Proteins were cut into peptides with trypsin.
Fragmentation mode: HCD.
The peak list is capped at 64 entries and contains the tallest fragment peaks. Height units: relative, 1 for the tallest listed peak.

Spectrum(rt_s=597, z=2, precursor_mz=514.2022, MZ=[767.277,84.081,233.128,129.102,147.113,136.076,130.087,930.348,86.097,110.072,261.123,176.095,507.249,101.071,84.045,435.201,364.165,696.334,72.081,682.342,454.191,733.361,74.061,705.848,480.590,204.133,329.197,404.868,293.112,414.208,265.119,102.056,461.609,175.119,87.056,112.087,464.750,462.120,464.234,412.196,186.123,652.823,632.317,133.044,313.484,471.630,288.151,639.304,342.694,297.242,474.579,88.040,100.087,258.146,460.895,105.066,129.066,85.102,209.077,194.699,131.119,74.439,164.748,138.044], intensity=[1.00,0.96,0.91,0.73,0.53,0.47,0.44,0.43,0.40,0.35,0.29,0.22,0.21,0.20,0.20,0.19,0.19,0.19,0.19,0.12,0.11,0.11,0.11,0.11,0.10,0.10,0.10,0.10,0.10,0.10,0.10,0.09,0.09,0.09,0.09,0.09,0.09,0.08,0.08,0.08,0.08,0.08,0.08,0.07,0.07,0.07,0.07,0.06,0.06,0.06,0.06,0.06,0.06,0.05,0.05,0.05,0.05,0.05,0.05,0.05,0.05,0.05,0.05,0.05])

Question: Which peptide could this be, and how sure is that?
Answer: PYGC(cam)DAC(cam)GK (high, 90%)

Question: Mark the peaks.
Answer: {"84.081": "Imm-K-NH3", "88.040": "Imm-D", "129.102": "y1-H2O", "130.087": "y1-NH3", "133.044": "Imm-C(cam)", "136.076": "Imm-Y", "147.113": "y1", "186.123": "y2-H2O", "204.133": "y2", "233.128": "a2", "261.123": "b2", "364.165": "y3", "435.201": "y4", "767.277": "y7", "930.348": "y8"}

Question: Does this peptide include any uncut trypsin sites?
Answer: No site was missed.